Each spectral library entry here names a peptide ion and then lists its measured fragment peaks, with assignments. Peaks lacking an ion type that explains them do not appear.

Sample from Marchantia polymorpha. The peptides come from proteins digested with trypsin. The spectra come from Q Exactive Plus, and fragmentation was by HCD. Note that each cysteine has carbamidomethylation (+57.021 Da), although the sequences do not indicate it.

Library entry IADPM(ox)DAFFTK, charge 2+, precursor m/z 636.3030
120.081	28	immonium F
129.102	18	y1-H2O
130.086	9	y1-NH3
147.113	21	y1
157.133	40	a2
185.093	8	int DP-CO
185.128	31	b2
213.086	11	int DP
245.094	6	int PM(ox)
248.159	12	y2
300.156	19	b3
395.229	8	y3
454.729	14	y8-CH4SO++
486.727	100	y8++
542.293	7	y4
544.237	11	b5
613.335	8	y5
728.362	13	y6
875.391	8	y7
908.451	29	y8-CH4SO
972.450	37	y8
1023.483	9	y9-CH4SO
1087.476	12	y9
1158.517	11	y10
Match confidence: 0.99

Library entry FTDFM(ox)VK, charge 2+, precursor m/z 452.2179
120.081	100	immonium F
129.102	6	y1-H2O
130.086	3	y1-NH3
147.112	6	y1
221.128	22	a2
231.112	3	b2-H2O
246.180	4	y2
249.123	6	b2
346.140	4	b3-H2O
393.217	4	y3
410.137	5	int DFM(ox)
476.285	6	y4-CH4SO
511.186	3	int TDFM(ox)
540.283	9	y4
591.313	13	y5-CH4SO
655.311	18	y5
692.360	12	y6-CH4SO
756.357	17	y6
Match confidence: 0.99

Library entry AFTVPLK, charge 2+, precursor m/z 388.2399
120.081	100	immonium F
129.102	12	y1-H2O
130.086	9	y1-NH3
147.112	25	y1
173.128	6	int TV-CO
183.112	3	int TV-H2O
183.149	8	int PL-CO
191.117	71	a2
201.122	4	int TV
211.144	14	int PL
219.111	12	b2
221.128	5	int FT-CO
231.112	5	int FT-H2O
249.122	4	int FT
260.196	8	y2
302.149	3	b3-H2O
339.239	5	y3-H2O
343.714	5	y6-H2O++
357.248	93	y3
379.232	3	precursor-H2O++
401.218	3	b4-H2O
456.316	8	y4
557.363	30	y5
Match confidence: 0.99

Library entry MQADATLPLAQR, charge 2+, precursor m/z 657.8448
101.071	30	immonium Q
104.053	73	immonium M
175.118	46	y1
260.106	62	b2
584.352	67	y5
697.431	24	y6
798.483	37	y7
869.517	28	y8
984.546	34	y9
1055.581	100	y10
Match confidence: 0.99